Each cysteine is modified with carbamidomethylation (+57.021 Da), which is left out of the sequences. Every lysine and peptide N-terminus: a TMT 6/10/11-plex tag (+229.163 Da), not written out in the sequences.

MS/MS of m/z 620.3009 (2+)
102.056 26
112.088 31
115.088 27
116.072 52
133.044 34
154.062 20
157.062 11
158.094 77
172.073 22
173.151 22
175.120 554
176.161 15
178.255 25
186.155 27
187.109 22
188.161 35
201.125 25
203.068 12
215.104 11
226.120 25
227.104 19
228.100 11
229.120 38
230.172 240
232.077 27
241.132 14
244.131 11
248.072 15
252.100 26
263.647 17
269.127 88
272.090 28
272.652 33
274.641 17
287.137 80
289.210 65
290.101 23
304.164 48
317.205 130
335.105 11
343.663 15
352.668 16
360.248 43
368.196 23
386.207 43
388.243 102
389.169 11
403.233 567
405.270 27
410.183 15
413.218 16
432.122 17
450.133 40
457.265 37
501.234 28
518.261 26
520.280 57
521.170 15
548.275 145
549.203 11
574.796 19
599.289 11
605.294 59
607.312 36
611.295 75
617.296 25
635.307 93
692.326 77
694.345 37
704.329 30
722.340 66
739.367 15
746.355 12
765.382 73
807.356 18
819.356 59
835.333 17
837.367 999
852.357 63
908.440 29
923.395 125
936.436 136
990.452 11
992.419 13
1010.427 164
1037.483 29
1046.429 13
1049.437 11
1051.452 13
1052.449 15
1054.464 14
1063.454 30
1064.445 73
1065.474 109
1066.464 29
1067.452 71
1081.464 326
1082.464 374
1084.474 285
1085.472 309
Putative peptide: SACSSDVER
Estimated confidence: 99%
Modified residues: only the fixed ones; Chemical formula: C45[13C]4H83N14[15N]O20S; Theoretical neutral mass: 1238.5764 Da; Explained intensity: 64%; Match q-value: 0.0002; Residues the ladder does not order: none
Fragment ions: {"175.120": "y1", "304.164": "y2", "403.233": "y3", "518.261": "y4", "605.294": "y5", "692.326": "y6", "852.357": "y7", "923.395": "y8", "317.205": "b1", "388.243": "b2", "548.275": "b3", "635.307": "b4", "722.340": "b5", "837.367": "b6", "936.436": "b7", "1065.474": "b8", "158.094": "y1-17", "287.137": "y2-17", "386.207": "y3-17", "501.234": "y4-17", "835.333": "y7-17", "617.296": "b4-18", "704.329": "b5-18", "819.356": "b6-18", "289.210": "a1", "360.248": "a2", "520.280": "a3", "607.312": "a4", "694.345": "a5", "908.440": "a7", "1037.483": "a8", "611.295": "precursor-18^2", "187.109": "internal DV-28", "201.125": "internal VE-28", "203.068": "internal SD", "215.104": "internal DV", "229.120": "internal VE", "232.077": "internal AC", "248.072": "internal CS", "272.090": "internal SSD-18", "290.101": "internal SSD", "335.105": "internal CSS", "389.169": "internal SSDV", "450.133": "internal CSSD", "102.056": "imm(E)", "112.088": "imm(R-17)", "133.044": "imm(C(cam))", "230.172": "intact tag"}

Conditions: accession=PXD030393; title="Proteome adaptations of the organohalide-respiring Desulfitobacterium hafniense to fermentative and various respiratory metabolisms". The biological source of the sample is Desulfitobacterium hafniense DCB-2. Experimental condition: strain: DCB-2; material: cells; extract: OFF-Gel peptide fraction; fraction: 02. The protease used was trypsin. Precursors were fragmented using HCD; instrument: Orbitrap Fusion Lumos.